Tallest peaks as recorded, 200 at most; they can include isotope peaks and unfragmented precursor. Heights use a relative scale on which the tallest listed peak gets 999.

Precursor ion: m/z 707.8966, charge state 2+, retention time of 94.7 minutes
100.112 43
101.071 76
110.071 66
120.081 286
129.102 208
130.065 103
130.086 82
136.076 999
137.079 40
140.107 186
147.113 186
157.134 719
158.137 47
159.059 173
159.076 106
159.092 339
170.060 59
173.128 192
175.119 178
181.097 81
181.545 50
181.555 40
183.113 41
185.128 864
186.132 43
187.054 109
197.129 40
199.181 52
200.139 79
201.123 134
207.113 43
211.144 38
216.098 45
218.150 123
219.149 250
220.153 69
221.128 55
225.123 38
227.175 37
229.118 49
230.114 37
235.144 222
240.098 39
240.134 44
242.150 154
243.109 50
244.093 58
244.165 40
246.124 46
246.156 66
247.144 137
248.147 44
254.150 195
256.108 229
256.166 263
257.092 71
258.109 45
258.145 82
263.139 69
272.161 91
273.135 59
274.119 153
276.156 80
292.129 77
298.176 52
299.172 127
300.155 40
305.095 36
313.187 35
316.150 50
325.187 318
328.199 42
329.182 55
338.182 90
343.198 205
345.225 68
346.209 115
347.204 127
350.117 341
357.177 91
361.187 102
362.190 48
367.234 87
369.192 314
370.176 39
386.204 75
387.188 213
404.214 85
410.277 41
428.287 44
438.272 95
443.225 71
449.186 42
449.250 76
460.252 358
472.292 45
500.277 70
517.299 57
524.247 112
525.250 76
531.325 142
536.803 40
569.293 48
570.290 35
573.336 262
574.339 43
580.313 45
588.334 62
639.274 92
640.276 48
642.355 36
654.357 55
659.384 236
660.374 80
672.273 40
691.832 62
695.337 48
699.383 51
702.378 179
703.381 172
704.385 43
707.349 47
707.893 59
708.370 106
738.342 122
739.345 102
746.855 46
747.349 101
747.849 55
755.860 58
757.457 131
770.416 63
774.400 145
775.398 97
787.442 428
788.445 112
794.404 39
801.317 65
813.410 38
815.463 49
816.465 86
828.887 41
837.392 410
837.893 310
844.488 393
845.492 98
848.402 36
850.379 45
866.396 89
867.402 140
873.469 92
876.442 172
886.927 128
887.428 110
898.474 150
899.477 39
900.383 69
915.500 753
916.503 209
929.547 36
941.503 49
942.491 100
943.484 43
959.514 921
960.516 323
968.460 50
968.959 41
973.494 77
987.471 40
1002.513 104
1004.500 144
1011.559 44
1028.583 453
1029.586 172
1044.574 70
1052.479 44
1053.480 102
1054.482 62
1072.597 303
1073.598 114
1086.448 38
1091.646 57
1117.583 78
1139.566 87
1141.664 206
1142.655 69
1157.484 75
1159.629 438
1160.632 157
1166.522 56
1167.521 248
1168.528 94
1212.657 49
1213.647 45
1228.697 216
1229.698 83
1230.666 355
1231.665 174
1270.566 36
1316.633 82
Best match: ALASIDSK[+56.0262]LNQAK
Confidence in the match: 90%
PTMs: propionylation on K8
Error: -2.9 ppm
Explained intensity: 34%
Backbone bonds with an ion: 11 of 12
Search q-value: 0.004
Taxon: Homo sapiens
Residues whose order the peaks leave open: A1-L2
Fragment assignments:
959.51	y8
185.13	b2
157.13	a2
1159.63	y10
844.49	y7
460.25	y4
1230.67	y11
960.52	y8 13C
325.19	b4-H2O
1072.60	y9
256.17	b3
573.34	y5
387.19	internal DSK[+56.0262]
129.10	y1-H2O
343.20	b4
254.15	internal LAS-H2O
147.11	y1
1231.67	y11 13C
1160.63	y10 13C
201.12	y2-NH3
757.46	y6
218.15	y2
346.21	y3
1073.60	y9 13C
942.49	y8-NH3
845.49	y7 13C
438.27	b5-H2O
272.16	internal LAS
130.09	y1-NH3
200.14	y2-H2O
101.07	imm. Q
443.23	y4-NH3
329.18	y3-NH3
699.38	precursor-NH3++
316.15	internal SID
941.50	y8-H2O
1212.66	y11-H2O
158.14	a2 13C
580.31	y10++
574.34	y5 13C
186.13	b2 13C
328.20	y3-H2O
536.80	y9++

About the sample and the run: Species in the dataset: Escherichia coli and Homo sapiens. Sample conditions: strain: A549; material: cells; treatment: no fixation; dose: 1 mM labeling reagent; time: 30 min labeling; medium: Ham's F-12K with 10% FBS. Cleavage enzyme: trypsin. Precursors were fragmented using HCD; instrument: Orbitrap Eclipse.